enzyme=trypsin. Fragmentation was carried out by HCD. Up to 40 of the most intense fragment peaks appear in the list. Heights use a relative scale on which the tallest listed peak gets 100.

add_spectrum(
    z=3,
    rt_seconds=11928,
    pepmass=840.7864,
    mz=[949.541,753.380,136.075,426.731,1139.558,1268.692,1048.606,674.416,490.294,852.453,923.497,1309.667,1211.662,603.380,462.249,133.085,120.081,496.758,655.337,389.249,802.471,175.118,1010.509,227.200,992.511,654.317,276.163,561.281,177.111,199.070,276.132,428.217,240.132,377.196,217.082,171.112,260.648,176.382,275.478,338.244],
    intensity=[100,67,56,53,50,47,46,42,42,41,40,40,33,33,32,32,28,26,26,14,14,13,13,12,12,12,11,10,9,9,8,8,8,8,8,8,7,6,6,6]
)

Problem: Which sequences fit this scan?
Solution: (carb)-LRDPEVVASELGYVFQAITLTR
Chance of being right: 99%

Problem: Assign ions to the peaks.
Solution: 949.54 y8 | 753.38 b6 | 136.08 imm(Y) | 426.73 b7++ | 1139.56 b10 | 1268.69 y11 | 1048.61 y9 | 674.42 y6 | 490.29 y4 | 852.45 b7 | 923.50 b8 | 1309.67 b12 | 1211.66 y10 | 603.38 y5 | 462.25 b8++ | 120.08 imm(F) | 496.76 b9-H2O++ | 655.34 b12++ | 389.25 y3 | 802.47 y7 | 175.12 y1 | 1010.51 b9 | 992.51 b9-H2O | 654.32 b5 | 276.16 y2 | 561.28 b10-H2O++ | 199.07 internal-SE-H2O | 276.13 internal-FQ | 428.22 b3 | 377.20 b6++ | 217.08 internal-SE | 171.11 internal-VA

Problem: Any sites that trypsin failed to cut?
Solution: Total missed: 1 (after R2).

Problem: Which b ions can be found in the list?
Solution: b3, b5, b6, b7, b8, b9, b10 and b12.